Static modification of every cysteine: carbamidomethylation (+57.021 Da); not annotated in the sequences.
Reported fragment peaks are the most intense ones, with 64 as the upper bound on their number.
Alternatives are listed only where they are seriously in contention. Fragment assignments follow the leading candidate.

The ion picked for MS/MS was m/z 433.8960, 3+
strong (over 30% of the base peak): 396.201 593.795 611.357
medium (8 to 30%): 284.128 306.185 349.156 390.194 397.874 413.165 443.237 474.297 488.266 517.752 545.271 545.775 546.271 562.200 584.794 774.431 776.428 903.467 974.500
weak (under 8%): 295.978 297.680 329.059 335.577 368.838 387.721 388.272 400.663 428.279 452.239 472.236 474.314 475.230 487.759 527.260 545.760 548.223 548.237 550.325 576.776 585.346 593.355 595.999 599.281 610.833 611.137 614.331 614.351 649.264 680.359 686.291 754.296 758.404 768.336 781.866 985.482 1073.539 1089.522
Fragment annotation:
y4	474.297
y5	611.357
y5²⁺	306.185
y6	774.431
y6²⁺	387.721
y7	903.467
y7²⁺	452.239
y8	974.500
y8²⁺	487.759
y9	1089.522
y9²⁺	545.271
y10²⁺	593.795
y10³⁺	396.201
y5-H2O	593.355
y7-H2O²⁺	443.237
y10-H2O²⁺	584.794
internal-PDAE	413.165
Shortlist:
1) IPDAEYHSIVR	almost certain, 99%
PTMs: none; Theoretical neutral mass: 1298.6619 Da; Precursor error: +3.3 ppm; Matched intensity: 54%; Backbone bonds with an ion: 7 of 10; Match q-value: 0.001; Neutral mass: 1298.666 Da; Cleavage: one end was not made by the enzyme; Order taken from the database: S8-R11

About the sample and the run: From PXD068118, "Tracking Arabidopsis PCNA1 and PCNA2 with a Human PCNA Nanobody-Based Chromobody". Sample: Arabidopsis thaliana. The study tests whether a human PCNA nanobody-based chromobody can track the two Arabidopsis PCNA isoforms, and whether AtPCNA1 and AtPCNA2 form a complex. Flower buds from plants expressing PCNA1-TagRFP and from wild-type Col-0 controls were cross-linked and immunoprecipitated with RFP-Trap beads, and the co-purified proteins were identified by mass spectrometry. Conditions of this sample: material: flower buds; genotype: pPCNA1-PCNA1-TagRFP expressing; treatment: pull-down with RFP-Trap; extract: formaldehyde cross-linked RFP-Trap immunoprecipitate. Proteins were digested with trypsin. Instrument used: timsTOF Pro 2.